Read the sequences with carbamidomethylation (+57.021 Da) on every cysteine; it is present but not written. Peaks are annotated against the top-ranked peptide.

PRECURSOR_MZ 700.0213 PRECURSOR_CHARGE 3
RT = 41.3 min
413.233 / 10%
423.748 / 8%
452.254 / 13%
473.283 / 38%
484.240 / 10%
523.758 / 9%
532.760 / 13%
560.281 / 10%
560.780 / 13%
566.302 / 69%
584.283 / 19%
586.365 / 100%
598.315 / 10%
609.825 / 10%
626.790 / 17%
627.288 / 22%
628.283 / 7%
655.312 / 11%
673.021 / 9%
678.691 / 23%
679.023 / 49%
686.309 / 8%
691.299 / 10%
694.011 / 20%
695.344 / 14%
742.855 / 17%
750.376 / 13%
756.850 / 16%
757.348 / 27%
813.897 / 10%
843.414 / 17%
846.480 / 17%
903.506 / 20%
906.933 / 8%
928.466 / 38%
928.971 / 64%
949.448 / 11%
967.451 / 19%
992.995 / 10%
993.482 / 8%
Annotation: y4 = 473.283, y5 = 586.365, y7 = 846.480, y7++ = 423.748, y8 = 903.506, y8++ = 452.254, y10++ = 566.302, y11++ = 609.825, y14++ = 750.376, y15++ = 843.414, y17++ = 928.466, y18++ = 992.995, b4 = 413.233, b9 = 967.451, b9++ = 484.240, b10++ = 532.760, b12++ = 626.790, b14++ = 756.850, b9-H2O = 949.448, b10-H2O++ = 523.758, b13-H2O++ = 691.299, prec-CH4SO+++ = 678.691, prec-H2O+++ = 694.011, b12++ isotope = 627.288, prec-CH4SO+++ isotope = 679.023, b14++ isotope = 757.348, y17++ isotope = 928.971
Plausible peptides:
1. LEGIWHSGSPMGM[Oxidation]IINAIR	very strong
Modifications: oxidation on M13
Theoretical neutral mass: 2097.0500 Da
Matched intensity: 82%
Bond coverage: 11 of 18
Precursor neutral mass: 2097.042 Da

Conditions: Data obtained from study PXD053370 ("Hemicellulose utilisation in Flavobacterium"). The origin of the sample is Flavobacterium sp. F52. Conditions of this sample: strain: DSM2064 (UW101); material: whole cells; medium: minimal A medium with glucose. The protease here was trypsin. Data were collected on Orbitrap Fusion.